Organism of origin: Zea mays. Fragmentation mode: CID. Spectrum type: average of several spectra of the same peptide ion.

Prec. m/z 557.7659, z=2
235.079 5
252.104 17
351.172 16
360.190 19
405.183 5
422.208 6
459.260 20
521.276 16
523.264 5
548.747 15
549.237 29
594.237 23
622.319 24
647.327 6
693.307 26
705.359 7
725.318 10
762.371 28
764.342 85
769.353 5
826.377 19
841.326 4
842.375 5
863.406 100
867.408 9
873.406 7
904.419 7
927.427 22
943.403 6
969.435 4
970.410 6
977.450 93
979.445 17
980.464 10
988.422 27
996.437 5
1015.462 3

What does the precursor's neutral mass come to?
Computed: 1113.517 Da. Method: (m/z − 1.00728) × 2.

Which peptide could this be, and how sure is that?
  HNVAVC[Carbamidomethyl]C[Carbamidomethyl]VR, probability 99%

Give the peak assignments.
b2-17 at 235.079; b2 at 252.104; b3 at 351.172; b4-17 at 405.183; b4 at 422.208; b5 at 521.276; precursor-18^2+ at 548.747; precursor-17^2+ at 549.237; y4 at 594.237; y5 at 693.307; y6 at 764.342; b7 at 841.326; y7 at 863.406; y8 at 977.450

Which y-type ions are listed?
y4, y5, y6, y7 and y8.

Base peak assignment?
The ion y7 accounts for m/z 863.406: the last 7 residues (VAVCCVR), charge 1+.

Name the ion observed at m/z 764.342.
m/z 764.342 corresponds to y6, i.e. the last 6 residues (AVCCVR), charge 1+.